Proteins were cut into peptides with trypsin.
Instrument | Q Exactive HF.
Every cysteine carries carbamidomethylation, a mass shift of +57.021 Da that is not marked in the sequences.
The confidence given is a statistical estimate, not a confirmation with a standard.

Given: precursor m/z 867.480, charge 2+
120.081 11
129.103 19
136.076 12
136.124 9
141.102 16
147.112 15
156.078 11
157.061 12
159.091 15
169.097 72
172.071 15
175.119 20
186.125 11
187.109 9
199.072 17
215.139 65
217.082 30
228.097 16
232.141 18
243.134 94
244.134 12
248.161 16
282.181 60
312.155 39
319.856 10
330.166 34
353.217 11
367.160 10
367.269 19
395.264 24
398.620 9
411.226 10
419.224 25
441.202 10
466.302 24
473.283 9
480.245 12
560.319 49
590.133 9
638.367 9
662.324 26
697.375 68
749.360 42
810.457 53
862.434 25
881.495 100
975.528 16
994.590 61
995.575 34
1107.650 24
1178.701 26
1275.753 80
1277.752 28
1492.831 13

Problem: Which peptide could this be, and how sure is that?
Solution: LESEPALIALHSQLGR
Reliability: secure

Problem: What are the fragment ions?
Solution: [(881.495, "y8"), (243.134, "b2"), (1275.753, "y12"), (169.097, "int(PA)"), (697.375, "y6"), (215.139, "a2"), (282.181, "int(PAL)"), (810.457, "y7"), (560.319, "y5"), (312.155, "b3-H2O"), (330.166, "b3"), (217.082, "int(ES)"), (1178.701, "y11"), (395.264, "int(PALI)"), (466.302, "int(PALIA)"), (175.119, "y1"), (232.141, "y2"), (199.072, "int(ES-H2O)"), (141.102, "int(PA-CO)"), (411.226, "int(EPAL)"), (441.202, "b4-H2O"), (473.283, "y4")]

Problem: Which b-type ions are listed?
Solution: b2 and b3.

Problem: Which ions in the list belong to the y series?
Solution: y1, y2, y4, y5, y6, y7, y8, y11 and y12.

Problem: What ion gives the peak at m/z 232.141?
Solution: At m/z 232.141 the ion is y2, which denotes the last 2 residues (GR), charge 1+.

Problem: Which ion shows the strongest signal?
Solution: m/z 881.495 is y8: the last 8 residues (ALHSQLGR), charge 1+.